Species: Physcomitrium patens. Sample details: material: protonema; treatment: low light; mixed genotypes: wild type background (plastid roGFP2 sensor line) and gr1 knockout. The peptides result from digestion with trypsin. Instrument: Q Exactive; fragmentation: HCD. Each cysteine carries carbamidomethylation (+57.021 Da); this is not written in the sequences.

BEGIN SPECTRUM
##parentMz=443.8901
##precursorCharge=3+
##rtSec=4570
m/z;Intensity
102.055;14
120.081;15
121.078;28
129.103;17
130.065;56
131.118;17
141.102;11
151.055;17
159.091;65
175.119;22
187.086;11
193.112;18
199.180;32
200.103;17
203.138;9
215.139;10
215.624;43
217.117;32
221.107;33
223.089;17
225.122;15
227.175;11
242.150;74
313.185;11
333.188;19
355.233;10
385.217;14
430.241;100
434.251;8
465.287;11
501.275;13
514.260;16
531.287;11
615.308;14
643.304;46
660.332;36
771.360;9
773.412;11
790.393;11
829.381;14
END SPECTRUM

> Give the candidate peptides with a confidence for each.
{"RIDEEWAPASR": 0.99}

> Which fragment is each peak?
430.241 = y_4, 159.091 = Imm-W, 643.304 = b_5, 215.624 = y_4²⁺, 175.119 = y_1, 333.188 = y_3, 193.112 = b_3²⁺, 514.260 = b_4, 385.217 = b_3, 615.308 = a_5, 829.381 = b_6, 102.055 = Imm-E, 501.275 = y_5

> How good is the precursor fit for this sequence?
m/z (calc) = 443.8897; error = +0.9 ppm.